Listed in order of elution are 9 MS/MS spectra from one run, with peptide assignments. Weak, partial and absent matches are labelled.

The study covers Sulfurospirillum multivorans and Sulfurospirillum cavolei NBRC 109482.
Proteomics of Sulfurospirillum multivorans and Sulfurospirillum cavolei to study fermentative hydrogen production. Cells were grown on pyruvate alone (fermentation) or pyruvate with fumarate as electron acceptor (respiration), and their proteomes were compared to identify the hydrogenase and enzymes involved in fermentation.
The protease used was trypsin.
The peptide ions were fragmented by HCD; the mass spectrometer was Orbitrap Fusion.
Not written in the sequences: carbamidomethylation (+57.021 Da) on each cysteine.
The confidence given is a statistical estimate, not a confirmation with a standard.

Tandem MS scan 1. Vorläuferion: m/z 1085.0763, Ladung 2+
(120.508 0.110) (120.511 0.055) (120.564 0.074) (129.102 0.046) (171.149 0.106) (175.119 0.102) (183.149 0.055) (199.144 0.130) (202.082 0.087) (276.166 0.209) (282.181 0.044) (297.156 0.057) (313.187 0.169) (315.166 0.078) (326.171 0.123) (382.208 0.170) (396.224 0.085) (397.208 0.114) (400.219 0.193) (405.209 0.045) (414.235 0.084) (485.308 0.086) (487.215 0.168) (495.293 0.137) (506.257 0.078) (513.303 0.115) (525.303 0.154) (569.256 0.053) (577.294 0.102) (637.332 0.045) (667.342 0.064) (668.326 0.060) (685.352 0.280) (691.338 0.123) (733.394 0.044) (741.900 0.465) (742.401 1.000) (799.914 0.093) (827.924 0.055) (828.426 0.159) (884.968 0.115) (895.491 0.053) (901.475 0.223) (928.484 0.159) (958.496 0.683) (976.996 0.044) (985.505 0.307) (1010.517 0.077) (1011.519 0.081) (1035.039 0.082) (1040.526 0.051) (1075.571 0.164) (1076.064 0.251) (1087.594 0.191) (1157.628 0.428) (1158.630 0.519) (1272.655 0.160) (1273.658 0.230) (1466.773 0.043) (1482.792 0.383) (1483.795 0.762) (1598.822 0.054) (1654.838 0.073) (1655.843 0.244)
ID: not identified
A peptide near this m/z would explain some peaks: VVNSLGDPIDAKGPINATETR/2 at m/z 1084.07, with y1 175.119, b2 199.144, y2 276.166, b3 313.187, b4 400.219, y3 405.209, y4 506.257, b5 513.303, y5 577.294, b7 685.352, y6 691.338, b9 895.491, y8 901.475, y9 958.496, b10 1010.517, y11 1157.628, y12 1272.655, y14 1482.792, y16 1654.838

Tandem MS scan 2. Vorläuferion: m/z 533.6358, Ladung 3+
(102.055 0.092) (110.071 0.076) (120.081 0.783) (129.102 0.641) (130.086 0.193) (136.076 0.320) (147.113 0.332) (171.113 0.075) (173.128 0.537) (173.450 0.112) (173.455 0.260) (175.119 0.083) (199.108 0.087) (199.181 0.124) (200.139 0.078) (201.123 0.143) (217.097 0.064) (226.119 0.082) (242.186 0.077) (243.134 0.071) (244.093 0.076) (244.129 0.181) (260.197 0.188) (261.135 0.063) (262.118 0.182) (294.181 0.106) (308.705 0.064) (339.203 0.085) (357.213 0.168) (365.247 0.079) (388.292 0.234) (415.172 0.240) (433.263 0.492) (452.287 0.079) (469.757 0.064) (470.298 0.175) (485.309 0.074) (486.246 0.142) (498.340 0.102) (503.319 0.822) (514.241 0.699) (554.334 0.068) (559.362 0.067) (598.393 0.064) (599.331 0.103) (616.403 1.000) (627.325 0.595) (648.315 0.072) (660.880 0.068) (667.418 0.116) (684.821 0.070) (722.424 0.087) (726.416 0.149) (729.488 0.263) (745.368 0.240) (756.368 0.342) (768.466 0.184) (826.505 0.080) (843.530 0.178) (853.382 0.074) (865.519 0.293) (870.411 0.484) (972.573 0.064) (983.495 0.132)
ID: unassigned

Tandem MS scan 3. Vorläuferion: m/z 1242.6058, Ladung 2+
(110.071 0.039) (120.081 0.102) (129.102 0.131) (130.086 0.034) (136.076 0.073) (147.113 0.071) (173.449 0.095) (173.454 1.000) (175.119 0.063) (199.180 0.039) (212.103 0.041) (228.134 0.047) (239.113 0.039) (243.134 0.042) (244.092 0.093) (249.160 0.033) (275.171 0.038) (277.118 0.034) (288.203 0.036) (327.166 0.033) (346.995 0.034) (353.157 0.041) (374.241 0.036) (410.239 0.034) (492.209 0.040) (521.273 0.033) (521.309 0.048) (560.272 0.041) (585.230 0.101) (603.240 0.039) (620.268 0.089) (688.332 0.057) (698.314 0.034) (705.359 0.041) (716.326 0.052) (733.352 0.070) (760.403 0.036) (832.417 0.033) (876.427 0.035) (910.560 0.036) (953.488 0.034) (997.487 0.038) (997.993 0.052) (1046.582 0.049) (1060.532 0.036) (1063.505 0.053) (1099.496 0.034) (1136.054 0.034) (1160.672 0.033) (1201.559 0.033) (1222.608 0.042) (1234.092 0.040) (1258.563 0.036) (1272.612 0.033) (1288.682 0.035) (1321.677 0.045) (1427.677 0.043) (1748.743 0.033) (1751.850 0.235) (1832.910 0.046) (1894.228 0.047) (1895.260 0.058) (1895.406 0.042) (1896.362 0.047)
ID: TFNEAGIPTQTTYDIEQELWK
Match confidence: good, 85%
Could also be: something unlisted - speculative, 15%
Order not shown by the fragments: T1-E4, A5-G6, P8-Y13, D14-I15, E16-W20
Peak labels:
mz,ion
120.081,immonium F
129.102,y1-H2O
130.086,y1-NH3
136.076,immonium Y
147.113,y1
327.166,int PTQ
492.209,b4
603.240,b6-NH3
620.268,b6
705.359,a7
716.326,b7-NH3
733.352,b7
832.417,y6
876.427,y14 2+
1060.532,y8
1234.092,prec-NH3 2+
1751.850,y14
Probably mixed in: LYDLSMNGLGVVSSENNGIFVGAK/2 at m/z 1242.63, with y3 275.171, y4 374.241, y5 521.309, y12 1222.608, y13 1321.677

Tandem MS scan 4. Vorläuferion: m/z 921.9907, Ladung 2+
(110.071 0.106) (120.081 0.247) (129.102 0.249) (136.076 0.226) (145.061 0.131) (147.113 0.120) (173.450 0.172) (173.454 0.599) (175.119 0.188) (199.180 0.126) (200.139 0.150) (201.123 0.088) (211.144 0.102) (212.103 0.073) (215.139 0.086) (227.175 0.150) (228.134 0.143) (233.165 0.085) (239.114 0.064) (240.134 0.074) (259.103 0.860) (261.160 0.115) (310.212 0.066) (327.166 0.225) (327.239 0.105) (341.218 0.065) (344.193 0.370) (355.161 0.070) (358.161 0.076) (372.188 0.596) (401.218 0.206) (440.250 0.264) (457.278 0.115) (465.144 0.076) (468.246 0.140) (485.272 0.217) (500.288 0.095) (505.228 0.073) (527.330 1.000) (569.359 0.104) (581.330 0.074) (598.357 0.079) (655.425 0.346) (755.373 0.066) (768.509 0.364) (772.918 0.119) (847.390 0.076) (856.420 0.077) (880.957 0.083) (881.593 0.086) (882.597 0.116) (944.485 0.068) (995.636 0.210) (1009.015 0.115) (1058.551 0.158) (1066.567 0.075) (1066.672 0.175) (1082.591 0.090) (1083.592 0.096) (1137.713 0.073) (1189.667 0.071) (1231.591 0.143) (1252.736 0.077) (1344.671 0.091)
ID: unknown

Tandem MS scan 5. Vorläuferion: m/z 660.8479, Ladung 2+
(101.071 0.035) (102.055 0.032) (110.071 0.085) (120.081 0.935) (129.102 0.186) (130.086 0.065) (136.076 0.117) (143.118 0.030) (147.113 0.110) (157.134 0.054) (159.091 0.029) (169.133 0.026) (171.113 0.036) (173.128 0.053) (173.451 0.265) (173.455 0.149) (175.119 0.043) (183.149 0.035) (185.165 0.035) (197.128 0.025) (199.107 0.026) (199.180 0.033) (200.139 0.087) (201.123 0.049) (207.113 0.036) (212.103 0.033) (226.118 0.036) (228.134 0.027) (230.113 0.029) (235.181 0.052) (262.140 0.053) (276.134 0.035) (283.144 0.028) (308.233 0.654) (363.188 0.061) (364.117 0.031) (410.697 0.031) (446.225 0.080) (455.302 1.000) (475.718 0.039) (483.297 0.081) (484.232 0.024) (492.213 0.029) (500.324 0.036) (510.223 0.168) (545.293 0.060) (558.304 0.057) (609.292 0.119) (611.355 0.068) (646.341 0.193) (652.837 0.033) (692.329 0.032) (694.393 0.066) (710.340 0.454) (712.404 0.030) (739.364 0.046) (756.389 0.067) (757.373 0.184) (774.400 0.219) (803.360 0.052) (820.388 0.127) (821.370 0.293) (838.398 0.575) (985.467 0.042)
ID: no peptide assigned

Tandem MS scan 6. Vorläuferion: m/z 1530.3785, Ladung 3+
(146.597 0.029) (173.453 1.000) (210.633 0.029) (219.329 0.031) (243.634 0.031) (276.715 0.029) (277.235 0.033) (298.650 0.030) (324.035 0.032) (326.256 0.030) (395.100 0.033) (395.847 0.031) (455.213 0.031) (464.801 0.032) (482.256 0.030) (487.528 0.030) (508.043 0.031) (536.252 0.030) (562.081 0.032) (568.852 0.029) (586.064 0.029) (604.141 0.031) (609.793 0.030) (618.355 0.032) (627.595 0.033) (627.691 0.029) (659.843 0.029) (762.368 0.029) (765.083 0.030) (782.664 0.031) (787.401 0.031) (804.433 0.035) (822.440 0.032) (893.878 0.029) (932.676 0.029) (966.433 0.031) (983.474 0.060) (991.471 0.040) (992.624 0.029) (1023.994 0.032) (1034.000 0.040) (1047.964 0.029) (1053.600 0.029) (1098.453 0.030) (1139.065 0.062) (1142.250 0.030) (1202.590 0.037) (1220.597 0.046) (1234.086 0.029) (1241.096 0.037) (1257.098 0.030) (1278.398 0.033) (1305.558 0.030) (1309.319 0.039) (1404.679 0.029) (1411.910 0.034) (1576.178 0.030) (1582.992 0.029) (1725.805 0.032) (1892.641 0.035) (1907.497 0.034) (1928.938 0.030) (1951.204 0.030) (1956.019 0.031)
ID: not identified

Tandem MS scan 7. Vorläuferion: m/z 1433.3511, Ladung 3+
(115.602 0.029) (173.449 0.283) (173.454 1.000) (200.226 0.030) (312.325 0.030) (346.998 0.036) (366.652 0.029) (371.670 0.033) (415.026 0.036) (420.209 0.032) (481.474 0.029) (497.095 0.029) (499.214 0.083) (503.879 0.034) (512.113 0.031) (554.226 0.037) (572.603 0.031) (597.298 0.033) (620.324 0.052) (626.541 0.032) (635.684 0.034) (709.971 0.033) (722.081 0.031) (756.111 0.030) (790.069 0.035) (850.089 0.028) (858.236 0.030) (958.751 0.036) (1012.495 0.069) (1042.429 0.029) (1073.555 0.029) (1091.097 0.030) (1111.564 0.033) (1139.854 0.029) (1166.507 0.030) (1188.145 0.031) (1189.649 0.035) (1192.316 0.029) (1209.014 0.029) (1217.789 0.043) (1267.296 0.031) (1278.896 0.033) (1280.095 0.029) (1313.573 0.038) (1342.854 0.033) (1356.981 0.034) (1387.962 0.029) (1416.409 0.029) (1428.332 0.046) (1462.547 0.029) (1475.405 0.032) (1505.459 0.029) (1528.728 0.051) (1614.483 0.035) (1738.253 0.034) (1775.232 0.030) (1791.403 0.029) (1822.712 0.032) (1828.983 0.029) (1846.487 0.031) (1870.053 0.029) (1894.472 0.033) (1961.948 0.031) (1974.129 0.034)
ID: VYDEPNLYDFPILTTWSEDGGPFITMGQVYTQSLDGTK
Match confidence: tentative, 60%
Could also be: something unlisted - tentative, 40%
Peak labels:
mz,ion
420.209,y4
620.324,y6
1012.495,y9
1111.564,y10
1528.728,y14

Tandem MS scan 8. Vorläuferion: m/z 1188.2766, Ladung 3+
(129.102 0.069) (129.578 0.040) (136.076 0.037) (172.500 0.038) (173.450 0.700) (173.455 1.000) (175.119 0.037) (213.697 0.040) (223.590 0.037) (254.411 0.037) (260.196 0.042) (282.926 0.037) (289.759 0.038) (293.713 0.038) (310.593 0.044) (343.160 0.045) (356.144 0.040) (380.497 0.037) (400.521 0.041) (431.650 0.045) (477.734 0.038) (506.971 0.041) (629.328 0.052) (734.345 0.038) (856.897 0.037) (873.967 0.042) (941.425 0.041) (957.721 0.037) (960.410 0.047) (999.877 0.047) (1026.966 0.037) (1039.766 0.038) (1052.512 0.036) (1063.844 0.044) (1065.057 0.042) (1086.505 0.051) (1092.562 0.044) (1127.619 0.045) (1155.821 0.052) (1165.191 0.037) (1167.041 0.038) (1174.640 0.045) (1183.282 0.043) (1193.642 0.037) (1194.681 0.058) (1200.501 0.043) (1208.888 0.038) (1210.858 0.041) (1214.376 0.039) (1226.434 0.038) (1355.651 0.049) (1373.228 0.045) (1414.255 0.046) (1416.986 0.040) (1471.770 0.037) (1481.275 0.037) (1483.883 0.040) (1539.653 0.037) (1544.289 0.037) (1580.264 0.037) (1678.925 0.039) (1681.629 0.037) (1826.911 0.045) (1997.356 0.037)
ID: none found

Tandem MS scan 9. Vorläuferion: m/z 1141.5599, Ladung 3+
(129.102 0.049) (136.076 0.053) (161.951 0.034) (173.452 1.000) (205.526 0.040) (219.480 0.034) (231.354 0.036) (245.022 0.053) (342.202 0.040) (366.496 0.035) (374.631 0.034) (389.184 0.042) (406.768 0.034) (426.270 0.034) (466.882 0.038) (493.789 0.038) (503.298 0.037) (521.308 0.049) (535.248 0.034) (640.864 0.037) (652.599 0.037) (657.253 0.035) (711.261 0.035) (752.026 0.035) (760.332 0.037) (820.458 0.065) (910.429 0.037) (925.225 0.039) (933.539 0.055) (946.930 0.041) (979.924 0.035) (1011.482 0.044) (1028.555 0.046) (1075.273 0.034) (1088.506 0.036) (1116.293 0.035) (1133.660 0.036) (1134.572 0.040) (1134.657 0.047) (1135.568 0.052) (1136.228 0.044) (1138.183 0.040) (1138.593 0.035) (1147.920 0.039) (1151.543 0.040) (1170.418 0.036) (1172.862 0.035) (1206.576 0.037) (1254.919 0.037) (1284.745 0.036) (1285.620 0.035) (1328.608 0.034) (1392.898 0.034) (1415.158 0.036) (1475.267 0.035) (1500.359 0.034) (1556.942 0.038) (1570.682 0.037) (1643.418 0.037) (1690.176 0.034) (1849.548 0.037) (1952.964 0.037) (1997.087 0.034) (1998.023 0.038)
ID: none found